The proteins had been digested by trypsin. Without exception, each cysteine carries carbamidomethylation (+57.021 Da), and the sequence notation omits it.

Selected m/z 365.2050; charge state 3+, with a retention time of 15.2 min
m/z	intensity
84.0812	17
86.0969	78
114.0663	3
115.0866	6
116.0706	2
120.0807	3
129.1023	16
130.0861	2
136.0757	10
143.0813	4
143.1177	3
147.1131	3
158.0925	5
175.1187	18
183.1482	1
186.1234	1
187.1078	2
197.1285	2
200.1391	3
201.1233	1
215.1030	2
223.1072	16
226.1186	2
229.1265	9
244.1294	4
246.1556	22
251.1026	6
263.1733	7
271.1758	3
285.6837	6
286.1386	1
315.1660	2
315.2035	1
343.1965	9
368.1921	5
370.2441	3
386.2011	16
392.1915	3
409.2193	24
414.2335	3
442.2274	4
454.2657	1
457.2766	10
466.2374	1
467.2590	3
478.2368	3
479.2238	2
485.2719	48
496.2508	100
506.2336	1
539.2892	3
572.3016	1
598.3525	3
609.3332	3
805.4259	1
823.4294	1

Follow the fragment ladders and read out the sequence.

The precursor ion (m/z 365.2050, charge 3+) has a neutral mass of 1092.593 Da.

y series, read from the C-terminus, beginning at water plus a proton (19.018):
y1 175.1187: +156.1009 = R
y2 246.1556: +71.0369 = A
y3 409.2193: +163.0637 = Y
y4 496.2508: +87.0315 = S
y5 609.3332: +113.0824 = L/I
y7 823.4294: +214.0962 = maybe D + V; order not shown
MH+ - last y ion: 270.17 = an unassigned stretch

The b series is read from the N-terminus and starts from a proton (1.007):
b2 143.0813: +142.0740 = perhaps A + A
b3 271.1758: +128.0945 = K
b4 386.2011: +115.0253 = D
b5 485.2719: +99.0708 = V
b6 598.3525: +113.0806 = L/I

Together the steps give <gap 142.0740>KDVLSYAR, with each open stretch written as its mass. L stands for leucine or isoleucine, which have the same mass.

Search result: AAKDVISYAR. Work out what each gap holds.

Gap 142.0740 -> AA (142.074)
The peptide's calculated mass is 1092.593 Da.

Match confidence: very high
Fragment assignments: 84.0812 is immonium K-NH3, 86.0969 is immonium L/I, 115.0866 is a2, 136.0757 is immonium Y, 143.0813 is b2, 158.0925 is y1-NH3, 175.1187 is y1, 187.1078 is internal DV-CO, 200.1391 is internal AK, 201.1233 is internal IS, 215.1030 is internal DV, 223.1072 is internal SY-CO, 229.1265 is y2-NH3, 244.1294 is internal KD, 246.1556 is y2, 251.1026 is internal SY, 271.1758 is b3, 315.1660 is internal AKD, 343.1965 is b7^2+, 368.1921 is b4-H2O, 386.2011 is b4, 392.1915 is y3-NH3, 409.2193 is y3, 414.2335 is internal AKDV, 457.2766 is a5, 467.2590 is b5-H2O, 478.2368 is y4-H2O, 479.2238 is y4-NH3, 485.2719 is b5, 496.2508 is y4, 598.3525 is b6, 609.3332 is y5, 805.4259 is y7-H2O, 823.4294 is y7